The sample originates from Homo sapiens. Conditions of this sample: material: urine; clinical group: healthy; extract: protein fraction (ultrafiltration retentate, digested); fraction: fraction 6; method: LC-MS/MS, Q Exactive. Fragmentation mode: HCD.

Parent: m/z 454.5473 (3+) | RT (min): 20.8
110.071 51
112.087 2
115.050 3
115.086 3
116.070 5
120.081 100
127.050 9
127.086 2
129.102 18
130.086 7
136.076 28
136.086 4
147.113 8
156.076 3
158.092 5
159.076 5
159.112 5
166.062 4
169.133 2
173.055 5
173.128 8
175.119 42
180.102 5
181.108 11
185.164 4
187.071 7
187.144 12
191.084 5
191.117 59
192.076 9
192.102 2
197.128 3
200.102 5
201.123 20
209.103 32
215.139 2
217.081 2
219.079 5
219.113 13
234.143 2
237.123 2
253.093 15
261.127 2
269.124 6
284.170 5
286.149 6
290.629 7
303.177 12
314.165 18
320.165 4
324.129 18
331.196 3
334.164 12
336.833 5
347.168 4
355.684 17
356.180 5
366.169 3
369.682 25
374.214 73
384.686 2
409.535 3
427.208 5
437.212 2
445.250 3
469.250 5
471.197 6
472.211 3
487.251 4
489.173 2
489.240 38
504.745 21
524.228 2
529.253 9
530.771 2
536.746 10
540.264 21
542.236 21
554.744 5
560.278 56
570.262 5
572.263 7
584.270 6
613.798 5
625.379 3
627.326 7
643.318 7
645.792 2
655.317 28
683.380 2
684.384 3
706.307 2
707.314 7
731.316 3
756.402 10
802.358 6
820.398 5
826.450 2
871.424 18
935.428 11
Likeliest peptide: AFAHDLM[Oxidation]ADAQR (prob. 0.99)
Mods: oxidation on M7
Chemical formula: C57H88N18O19S
Error: +0.5 ppm
Order not fixed by the main ion series: none
Peak annotations: {"110.071": "imm(H)", "112.087": "imm(R-17)", "120.081": "imm(F)", "158.092": "y1-17", "159.076": "internal AD-28", "175.119": "y1", "181.108": "internal AH-28", "187.071": "internal AD", "191.084": "internal M[Oxidation]A-28", "191.117": "a2", "200.102": "internal AQ", "209.103": "internal AH", "219.079": "internal M[Oxidation]A", "219.113": "b2", "253.093": "internal HD", "261.127": "internal LM[Oxidation]", "286.149": "y2-17", "303.177": "y2", "324.129": "internal AHD", "374.214": "y3", "427.208": "b4", "437.212": "internal AHDL", "471.197": "internal FAHD", "472.211": "y4-17", "489.240": "y4", "504.745": "y9-64^2", "524.228": "b5-18", "536.746": "y9^2", "540.264": "y10-64^2", "542.236": "b5", "560.278": "y5", "572.263": "y10^2", "613.798": "y11-64^2", "627.326": "a6", "643.318": "y6-64", "645.792": "y11^2", "655.317": "b6", "707.314": "y6", "756.402": "y7-64", "802.358": "b7", "820.398": "y7", "871.424": "y8-64", "935.428": "y8"}